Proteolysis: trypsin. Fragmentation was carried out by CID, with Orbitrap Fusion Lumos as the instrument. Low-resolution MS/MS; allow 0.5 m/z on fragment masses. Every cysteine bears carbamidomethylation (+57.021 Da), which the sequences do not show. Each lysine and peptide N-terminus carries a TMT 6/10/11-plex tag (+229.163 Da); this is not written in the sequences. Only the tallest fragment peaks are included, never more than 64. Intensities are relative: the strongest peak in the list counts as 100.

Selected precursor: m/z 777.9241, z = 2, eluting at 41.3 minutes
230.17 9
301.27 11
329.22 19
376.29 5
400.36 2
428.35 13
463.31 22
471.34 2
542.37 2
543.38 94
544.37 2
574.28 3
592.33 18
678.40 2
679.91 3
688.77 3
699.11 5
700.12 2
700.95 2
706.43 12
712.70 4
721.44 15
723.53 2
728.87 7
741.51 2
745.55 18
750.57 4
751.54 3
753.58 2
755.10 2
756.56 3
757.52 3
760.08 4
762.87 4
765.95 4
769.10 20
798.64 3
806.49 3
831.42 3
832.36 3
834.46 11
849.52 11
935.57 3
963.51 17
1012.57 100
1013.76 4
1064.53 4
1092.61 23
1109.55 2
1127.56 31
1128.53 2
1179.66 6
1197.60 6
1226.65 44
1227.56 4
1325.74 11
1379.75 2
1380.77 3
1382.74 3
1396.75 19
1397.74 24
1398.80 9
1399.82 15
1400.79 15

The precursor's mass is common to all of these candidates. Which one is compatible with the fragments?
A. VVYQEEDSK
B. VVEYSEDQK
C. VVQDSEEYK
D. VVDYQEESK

D fits best.

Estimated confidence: 0.99
Annotated peaks: 301.27 a1, 329.22 b1, 376.29 y1, 400.36 a2, 428.35 b2, 463.31 y2, 543.38 b3, 544.37 b3 isotope, 574.28 y3-H2O, 592.33 y3, 706.43 b4, 721.44 y4, 769.10 prec-H2O^2, 806.49 a5, 831.42 y5-H2O, 834.46 b5, 849.52 y5, 935.57 a6, 963.51 b6, 1012.57 y6, 1013.76 y6 isotope, 1064.53 a7, 1092.61 b7, 1109.55 y7-H2O, 1127.56 y7, 1128.53 y7 isotope, 1179.66 b8, 1226.65 y8, 1227.56 y8 isotope